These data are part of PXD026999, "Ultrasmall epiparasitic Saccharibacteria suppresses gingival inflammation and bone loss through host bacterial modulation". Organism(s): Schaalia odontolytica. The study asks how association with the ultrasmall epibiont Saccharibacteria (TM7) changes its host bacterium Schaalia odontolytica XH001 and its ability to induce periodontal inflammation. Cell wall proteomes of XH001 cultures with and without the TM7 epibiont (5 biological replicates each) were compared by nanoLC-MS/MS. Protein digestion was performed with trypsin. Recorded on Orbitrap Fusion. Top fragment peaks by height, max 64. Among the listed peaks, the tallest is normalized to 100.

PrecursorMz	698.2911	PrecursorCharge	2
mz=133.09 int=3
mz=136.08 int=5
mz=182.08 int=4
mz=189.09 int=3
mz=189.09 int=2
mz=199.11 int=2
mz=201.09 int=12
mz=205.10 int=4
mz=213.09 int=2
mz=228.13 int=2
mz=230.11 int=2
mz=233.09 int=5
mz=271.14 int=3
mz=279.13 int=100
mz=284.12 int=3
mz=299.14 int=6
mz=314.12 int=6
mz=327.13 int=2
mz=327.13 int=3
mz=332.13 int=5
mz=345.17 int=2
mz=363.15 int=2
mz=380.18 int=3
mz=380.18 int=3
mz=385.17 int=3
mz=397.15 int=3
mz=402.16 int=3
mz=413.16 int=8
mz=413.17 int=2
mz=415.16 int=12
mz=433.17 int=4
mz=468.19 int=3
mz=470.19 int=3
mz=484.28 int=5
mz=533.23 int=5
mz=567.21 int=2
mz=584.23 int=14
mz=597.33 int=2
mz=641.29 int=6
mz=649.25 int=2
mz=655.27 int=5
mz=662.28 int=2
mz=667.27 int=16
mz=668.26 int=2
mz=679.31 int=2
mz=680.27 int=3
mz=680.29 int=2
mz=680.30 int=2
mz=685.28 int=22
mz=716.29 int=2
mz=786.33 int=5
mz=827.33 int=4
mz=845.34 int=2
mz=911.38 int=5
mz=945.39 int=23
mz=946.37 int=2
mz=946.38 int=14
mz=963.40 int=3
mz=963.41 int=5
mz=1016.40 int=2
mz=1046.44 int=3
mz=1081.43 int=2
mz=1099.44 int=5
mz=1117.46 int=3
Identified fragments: 182.08 = y1+ +Y, 279.13 = y2+ +P, 380.18 = y3+ +T, 680.29 = y6+ +EGN, 963.41 = y9+ +PDA, 201.09 = b2+ +EA, 332.13 = b3+ +M, 433.17 = b4+ +T, 716.29 = b7+ +PDA, 845.34 = b8+ +E, 1016.40 = b10+ +GN, 1117.46 = b11+ +T, 533.23 = y5-H2O+, 662.28 = y6-H2O+, 945.39 = y9-H2O+, 946.38 = y9-NH3+, 1046.44 = y10-H2O+, 314.12 = b3-H2O+, 415.16 = b4-H2O+, 827.33 = b8-H2O+, 1099.44 = b11-H2O+, 199.11 = internal TP, 205.10 = internal MT-CO, 213.09 = internal PD, 233.09 = internal MT, 284.12 = internal PDA, 385.17 = internal TPDA, 402.16 = internal EGNT, 413.17 = internal PDAE, 470.19 = internal PDAEG, 584.23 = internal PDAEGN, 136.08 = Y immonium
Proposed peptide: EAMTPDAEGNTPY (confidence 0.99)
Formula: C58H86N14O24S
Mass error: +1.2 ppm
Share of listed intensity explained: 67%
Cleavages seen: 8 of 12
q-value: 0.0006
Observed mass: 1394.568 Da
Termini: one end was not made by the enzyme
Stretches of unproven order: E1-A2, P5-A7, G9-N10